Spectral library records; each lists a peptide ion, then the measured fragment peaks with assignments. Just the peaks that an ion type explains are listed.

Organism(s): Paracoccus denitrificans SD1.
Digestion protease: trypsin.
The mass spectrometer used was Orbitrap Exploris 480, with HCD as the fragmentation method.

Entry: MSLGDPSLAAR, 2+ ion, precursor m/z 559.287
86.097 <57> (immonium L/I), 104.053 <36> (immonium M), 115.087 <2> (internal AA-CO), 143.081 <2> (internal AA), 143.118 <4> (internal LG-CO)
158.093 <2> (y1-NH3), 171.113 <4> (internal LG), 173.129 <16> (internal SL-CO), 175.119 <11> (y1), 185.092 <2> (internal PS)
191.085 <22> (a2), 201.069 <10> (b2-H2O), 201.123 <12> (internal SL), 219.080 <25> (b2), 246.156 <2> (y2)
258.145 <3> (internal SLG), 286.139 <10> (internal LGD), 307.684 <11> (y6^2+), 314.152 <12> (b3-H2O), 317.193 <4> (y3)
332.162 <2> (b3), 373.172 <5> (internal SLGD), 430.281 <2> (y4), 504.212 <2> (b5), 517.311 <5> (y5)
596.352 <2> (y6-H2O), 597.336 <2> (y6-NH3), 614.362 <100> (y6), 729.390 <9> (y7), 786.409 <38> (y8)
899.495 <18> (y9), 968.511 <1> (y10-H2O), 986.525 <15> (y10)
Conf.: confident, 99%

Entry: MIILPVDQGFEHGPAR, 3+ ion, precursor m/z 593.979
169.133 <18> (internal PV-CO), 175.119 <5> (y1), 183.149 <1> (internal LP-CO), 197.129 <7> (internal PV), 199.180 <12> (internal II-CO)
211.144 <2> (internal LP), 217.137 <72> (a2), 227.175 <9> (internal II), 245.132 <52> (b2), 312.155 <12> (internal PVD)
343.210 <2> (y3), 358.216 <22> (b3), 400.231 <11> (y4), 440.215 <5> (internal PVDQ), 490.735 <1> (y9-H2O^2+)
491.231 <9> (y9-NH3^2+), 499.744 <5> (y9^2+), 537.289 <13> (y5), 557.257 <19> (y10^2+), 606.790 <9> (y11^2+)
646.310 <3> (y12-H2O^2+), 646.804 <6> (y12-NH3^2+), 655.317 <100> (y12^2+), 666.327 <6> (y6), 702.851 <1> (y13-H2O^2+)
711.858 <18> (y13^2+), 768.403 <2> (y14^2+), 813.396 <4> (y7), 870.421 <14> (y8), 981.463 <1> (y9-NH3)
998.486 <9> (y9), 1113.508 <24> (y10), 1212.575 <5> (y11), 1309.640 <10> (y12)
Conf.: confident, 99%

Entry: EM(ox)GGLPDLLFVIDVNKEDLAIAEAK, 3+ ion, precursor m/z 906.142
213.087 <20> (b2-CH4SO), 218.150 <11> (y2), 259.074 <19> (b2-H2O), 262.086 <4> (internal M(ox)GG), 277.085 <12> (b2)
316.096 <29> (b3-H2O), 326.171 <23> (internal LPD), 329.182 <4> (y3-H2O), 347.194 <5> (y3), 373.117 <100> (b4-H2O)
391.128 <8> (b4), 418.230 <17> (y4), 439.255 <16> (internal LPDL), 440.210 <8> (b5-CH4SO), 476.216 <12> (a5)
486.201 <10> (b5-H2O), 504.211 <9> (b5), 531.314 <6> (y5), 586.323 <18> (internal PDLLF), 602.350 <7> (y6)
685.390 <17> (internal PDLLFV), 715.434 <6> (y7), 764.914 <7> (y14^2+), 814.448 <8> (y15^2+), 887.983 <17> (y16^2+)
944.524 <11> (y17^2+), 959.502 <8> (y9), 1001.065 <9> (y18^2+), 1058.586 <5> (y19^2+), 1087.597 <4> (y10)
1107.107 <100> (y20^2+), 1163.653 <4> (y21^2+), 1201.642 <13> (y11), 1220.678 <16> (y23^2+), 1300.714 <8> (y12)
1415.737 <18> (y13), 1528.823 <27> (y14), 1627.888 <15> (y15), 1774.951 <11> (y16)
Conf.: confident, 99%

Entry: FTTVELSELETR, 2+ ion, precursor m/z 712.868
120.081 <44> (immonium F), 173.128 <29> (internal TV-CO), 175.119 <14> (y1), 183.112 <10> (internal TV-H2O), 185.092 <6> (internal TT-H2O)
201.123 <20> (internal TV), 203.102 <3> (internal TT), 221.129 <29> (a2), 229.119 <5> (internal VE), 231.113 <23> (b2-H2O)
249.123 <18> (b2), 276.166 <18> (y2), 312.155 <8> (internal TVE-H2O), 330.167 <8> (internal TVE), 332.161 <49> (b3-H2O)
350.172 <8> (b3), 405.212 <9> (y3), 431.227 <12> (b4-H2O), 518.293 <15> (y4), 579.802 <3> (y10-H2O^2+)
647.332 <15> (y5), 716.357 <2> (y6-H2O), 734.367 <51> (y6), 847.451 <57> (y7), 958.476 <7> (y8-H2O)
976.494 <100> (y8), 1075.564 <32> (y9), 1176.609 <38> (y10), 1277.650 <6> (y11)
Conf.: confident, 99%

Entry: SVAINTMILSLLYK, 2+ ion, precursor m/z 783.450
129.102 <4> (y1-H2O), 130.086 <3> (y1-NH3), 136.075 <14> (immonium Y), 147.113 <4> (y1), 157.134 <20> (internal AI-CO)
159.113 <68> (a2), 185.128 <14> (internal AI), 187.108 <91> (b2), 258.145 <100> (b3), 277.155 <4> (internal LY)
299.172 <7> (internal AIN), 310.176 <18> (y2), 314.206 <4> (internal ILS), 343.233 <7> (a4), 347.141 <4> (internal NTM)
371.228 <3> (b4), 400.216 <5> (internal AINT), 423.260 <8> (y3), 460.222 <3> (internal INTM), 536.345 <6> (y4)
589.830 <4> (y10-NH3^2+), 623.372 <23> (y5), 736.460 <30> (y6), 849.546 <33> (y7), 980.597 <24> (y8)
1081.622 <28> (y9), 1177.671 <6> (y10-H2O), 1178.646 <14> (y10-NH3), 1195.672 <67> (y10), 1308.759 <21> (y11)
Conf.: confident, 99%